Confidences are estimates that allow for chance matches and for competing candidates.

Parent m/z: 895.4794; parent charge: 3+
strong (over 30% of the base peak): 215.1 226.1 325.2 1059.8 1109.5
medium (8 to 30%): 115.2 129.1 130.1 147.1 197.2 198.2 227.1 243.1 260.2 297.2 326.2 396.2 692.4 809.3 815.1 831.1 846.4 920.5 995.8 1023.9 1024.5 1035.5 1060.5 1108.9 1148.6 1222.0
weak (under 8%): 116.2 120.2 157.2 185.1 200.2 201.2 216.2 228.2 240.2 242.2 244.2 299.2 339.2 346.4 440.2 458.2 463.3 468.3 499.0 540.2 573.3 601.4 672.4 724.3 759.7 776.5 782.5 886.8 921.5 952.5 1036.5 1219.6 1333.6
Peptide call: EIPQVAGSLEE(me)ALNALDLDREFLK
Confidence: moderate, 75%
Runners-up: EIPQVAGSLE(me)EALNALDLDREFLK - very weak, 10%
Measured neutral mass: 2683.416 Da
Matched peaks for the first candidate: 129.1 (y1-H2O), 147.1 (y1), 215.1 (a2), 242.2 (y2-H2O), 243.1 (b2), 260.2 (y2), 440.2 (a4), 468.3 (b4), 692.4 (y5), 782.5 (b8), 815.1 (y22^3), 831.1 (y14^2), 920.5 (y7), 921.5 (y7 isotope), 952.5 (y16^2), 995.8 (y17^2), 1023.9 (y18^2), 1024.5 (b10), 1035.5 (y8), 1036.5 (y8 isotope), 1059.8 (y19^2), 1109.5 (y20^2), 1148.6 (y9), 1219.6 (y10), 1222.0 (y22^2)

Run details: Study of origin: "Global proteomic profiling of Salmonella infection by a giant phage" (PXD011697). In terms of species, the sample is from Salmonella phage SPN3US. The sample: material: cells; medium: M9CA medium with glucose. The digest was prepared with trypsin. Run on Orbitrap Fusion Lumos. The fragment scans are low resolution (about ±0.5 m/z).